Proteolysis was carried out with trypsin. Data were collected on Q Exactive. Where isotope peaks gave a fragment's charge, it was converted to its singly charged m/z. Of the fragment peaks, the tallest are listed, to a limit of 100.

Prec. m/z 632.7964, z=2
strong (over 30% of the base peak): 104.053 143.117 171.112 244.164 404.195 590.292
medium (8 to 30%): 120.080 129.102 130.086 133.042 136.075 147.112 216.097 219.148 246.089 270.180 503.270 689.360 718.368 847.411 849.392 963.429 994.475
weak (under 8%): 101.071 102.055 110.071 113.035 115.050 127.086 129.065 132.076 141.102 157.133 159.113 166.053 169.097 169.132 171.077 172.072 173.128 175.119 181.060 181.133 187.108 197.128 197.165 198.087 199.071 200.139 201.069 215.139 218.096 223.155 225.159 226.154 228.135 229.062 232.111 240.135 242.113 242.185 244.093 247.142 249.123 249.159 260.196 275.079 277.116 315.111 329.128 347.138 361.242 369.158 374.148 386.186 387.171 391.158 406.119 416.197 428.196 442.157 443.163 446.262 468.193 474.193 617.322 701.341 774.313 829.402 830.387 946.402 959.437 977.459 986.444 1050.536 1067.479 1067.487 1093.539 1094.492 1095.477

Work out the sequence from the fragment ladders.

Neutral mass 1263.578 Da (precursor m/z 632.7964, 2+).

y series, C-terminal end first, starting from the mass of water plus a proton (19.018):
y1 147.112: +128.094 = K
y2 244.164: +97.052 = P
y3 404.195: +160.031 = C(+57.02)
y4 503.270: +99.075 = V
y5 590.292: +87.022 = S
y6 689.360: +99.068 = V
y7 849.392: +160.032 = C(+57.02)
y8 963.429: +114.037 = N
The whole peptide (MH+) lies 301.16 above the last y ion, matching an open gap

b ladder (N-terminus first), start = proton (1.007):
b2 171.112: +170.105 = possibly A + V, or G + L/I (order not shown)
b4 416.197: +245.085 = possibly M + N (order not shown)

From b 171.112, y 963.429 and the neutral mass: 131.05 = M

Together the steps give [gap 170.105]MNC(+57.02)VSVC(+57.02)PK, with each open stretch written as its mass.

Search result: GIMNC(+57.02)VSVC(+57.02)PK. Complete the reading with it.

GI weighs 170.106, for the gap of 170.105.
The peptide's calculated mass is 1263.577 Da.

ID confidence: 99%
What each peak is: 104.05 [imm M]; 129.10 [y(1)-18]; 130.09 [y(1)-17]; 133.04 [imm C(cam)]; 143.12 [a(2)]; 147.11 [y(1)]; 159.11 [int(VS-28)]; 169.10 [int(VS-18)]; 171.11 [b(2)]; 187.11 [int(VS)]; 218.10 [int(MN-28)]; 226.15 [y(2)-18]; 244.16 [y(2)]; 246.09 [int(MN)]; 275.08 [int(NC(+57.02))]; 329.13 [int(C(+57.02)VS-18)]; 347.14 [int(C(+57.02)VS)]; 374.15 [int(NC(+57.02)V)]; 386.19 [y(3)-18]; 387.17 [y(3)-17]; 404.20 [y(3)]; 406.12 [int(MNC(+57.02))]; 416.20 [b(4)]; 503.27 [y(4)]; 590.29 [y(5)]; 689.36 [y(6)]; 849.39 [y(7)]; 946.40 [y(8)-17]; 963.43 [y(8)]; 1094.49 [y(9)]